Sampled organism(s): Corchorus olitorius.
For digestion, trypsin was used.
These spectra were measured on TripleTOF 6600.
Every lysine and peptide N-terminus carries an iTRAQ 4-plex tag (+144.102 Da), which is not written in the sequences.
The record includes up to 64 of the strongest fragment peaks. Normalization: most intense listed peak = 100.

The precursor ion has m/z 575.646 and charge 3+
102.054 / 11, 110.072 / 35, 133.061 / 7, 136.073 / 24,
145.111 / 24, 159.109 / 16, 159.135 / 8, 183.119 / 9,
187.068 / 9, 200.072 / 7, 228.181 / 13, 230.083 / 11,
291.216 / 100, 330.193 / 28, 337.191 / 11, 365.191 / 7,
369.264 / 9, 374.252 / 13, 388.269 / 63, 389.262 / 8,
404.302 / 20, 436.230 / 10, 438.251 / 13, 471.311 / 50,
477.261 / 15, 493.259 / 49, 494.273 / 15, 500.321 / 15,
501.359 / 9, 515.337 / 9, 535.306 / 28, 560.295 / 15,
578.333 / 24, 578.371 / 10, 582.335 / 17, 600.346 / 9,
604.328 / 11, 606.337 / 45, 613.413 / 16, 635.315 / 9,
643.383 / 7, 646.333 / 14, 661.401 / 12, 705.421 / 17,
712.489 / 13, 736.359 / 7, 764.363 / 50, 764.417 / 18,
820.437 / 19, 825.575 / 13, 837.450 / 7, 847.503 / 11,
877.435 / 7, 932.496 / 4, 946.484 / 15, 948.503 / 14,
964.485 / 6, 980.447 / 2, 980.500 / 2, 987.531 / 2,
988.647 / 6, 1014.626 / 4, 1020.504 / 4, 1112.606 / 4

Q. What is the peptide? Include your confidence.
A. GYAGLVDQIEPM(+15.99)K
Est. probability: 99%

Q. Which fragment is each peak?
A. 291.216: y1; 438.251: y2; 535.306: y3; 1020.504: y7; 560.295: y8++; 365.191: b2; 436.230: b3; 493.259: b4; 606.337: b5; 705.421: b6; 820.437: b7; 948.503: b8; 374.252: y2-CH4SO; 471.311: y3-CH4SO; 600.346: y4-CH4SO; 646.333: y4-H2O; 337.191: a2; 102.054: Imm-E; 145.111: intact tag

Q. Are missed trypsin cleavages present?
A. None were missed.